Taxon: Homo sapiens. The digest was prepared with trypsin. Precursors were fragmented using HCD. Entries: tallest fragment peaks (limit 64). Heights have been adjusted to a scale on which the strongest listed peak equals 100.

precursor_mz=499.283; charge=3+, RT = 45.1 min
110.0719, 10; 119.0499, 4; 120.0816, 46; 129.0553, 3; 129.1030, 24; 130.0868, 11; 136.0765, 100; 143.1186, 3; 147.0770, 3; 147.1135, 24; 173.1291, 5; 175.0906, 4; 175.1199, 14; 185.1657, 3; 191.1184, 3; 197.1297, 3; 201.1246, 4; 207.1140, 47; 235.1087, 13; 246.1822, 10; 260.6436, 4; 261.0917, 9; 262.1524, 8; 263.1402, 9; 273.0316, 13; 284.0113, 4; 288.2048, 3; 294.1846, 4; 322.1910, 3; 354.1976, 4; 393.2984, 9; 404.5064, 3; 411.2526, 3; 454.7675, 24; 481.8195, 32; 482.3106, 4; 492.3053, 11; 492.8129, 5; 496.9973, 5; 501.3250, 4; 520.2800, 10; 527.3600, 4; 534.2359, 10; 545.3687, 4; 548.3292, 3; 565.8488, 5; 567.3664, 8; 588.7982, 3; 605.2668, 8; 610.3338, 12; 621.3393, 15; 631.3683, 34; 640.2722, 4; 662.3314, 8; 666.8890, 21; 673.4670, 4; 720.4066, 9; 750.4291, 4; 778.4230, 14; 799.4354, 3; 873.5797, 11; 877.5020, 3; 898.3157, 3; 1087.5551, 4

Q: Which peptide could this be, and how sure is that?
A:
#1 YAMEQSIKSVLVK, probability 99%

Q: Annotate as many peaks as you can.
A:
147.11  y1
246.18  y2
545.37  y5
673.47  y6
873.58  y8
501.33  y9²⁺
565.85  y10²⁺
631.37  y11²⁺
666.89  y12²⁺
235.11  b2
129.10  y1-H2O
130.09  y1-NH3
527.36  y5-H2O
492.81  y9-NH3²⁺
207.11  a2
173.13  int. SI-CO
201.12  int. SI
261.09  int. ME
136.08  immonium Y

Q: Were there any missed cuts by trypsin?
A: 1, namely after K8.

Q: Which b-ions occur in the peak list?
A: b2.

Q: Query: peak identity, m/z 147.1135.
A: m/z 147.1135 is y1: the last residue (K), charge 1+.